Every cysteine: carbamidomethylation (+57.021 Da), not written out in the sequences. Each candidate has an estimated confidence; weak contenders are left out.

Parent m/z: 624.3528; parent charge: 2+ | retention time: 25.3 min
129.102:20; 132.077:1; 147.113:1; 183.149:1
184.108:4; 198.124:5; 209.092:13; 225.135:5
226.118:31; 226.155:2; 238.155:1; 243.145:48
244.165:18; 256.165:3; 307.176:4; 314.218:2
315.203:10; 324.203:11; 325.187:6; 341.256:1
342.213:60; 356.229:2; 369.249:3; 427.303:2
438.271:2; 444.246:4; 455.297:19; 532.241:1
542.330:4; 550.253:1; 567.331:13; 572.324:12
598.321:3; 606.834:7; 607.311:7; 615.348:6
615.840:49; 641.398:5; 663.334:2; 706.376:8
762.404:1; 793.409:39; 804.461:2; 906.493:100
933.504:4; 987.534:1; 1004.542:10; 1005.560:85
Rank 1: NKVLSVYEAPK
Certainty: almost certain
Modifications: none | Elemental formula: C57H94N14O17 | Calculated monoisotopic mass: 1246.6921 Da | Precursor error: -0.9 ppm | Backbone bonds with an ion: 10 of 10
Interpreted peaks: 129.102 is y1-H2O, 147.113 is y1, 225.135 is b2-H2O, 226.118 is b2-NH3, 226.155 is y2-H2O, 243.145 is b2, 244.165 is y2, 314.218 is a3, 315.203 is y3, 324.203 is b3-H2O, 325.187 is b3-NH3, 341.256 is int(KVL), 342.213 is b3, 427.303 is a4, 438.271 is b4-NH3, 444.246 is y4, 455.297 is b4, 542.330 is b5, 567.331 is y10(2+), 607.311 is y5, 615.348 is precursor-H2O(2+), 615.840 is precursor-NH3(2+), 641.398 is b6, 706.376 is y6, 793.409 is y7, 804.461 is b7, 906.493 is y8, 933.504 is b8, 1004.542 is b9, 1005.560 is y9

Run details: Sample conditions: run type: standard. Spectra were acquired by HCD fragmentation. The peptides are synthetic standards.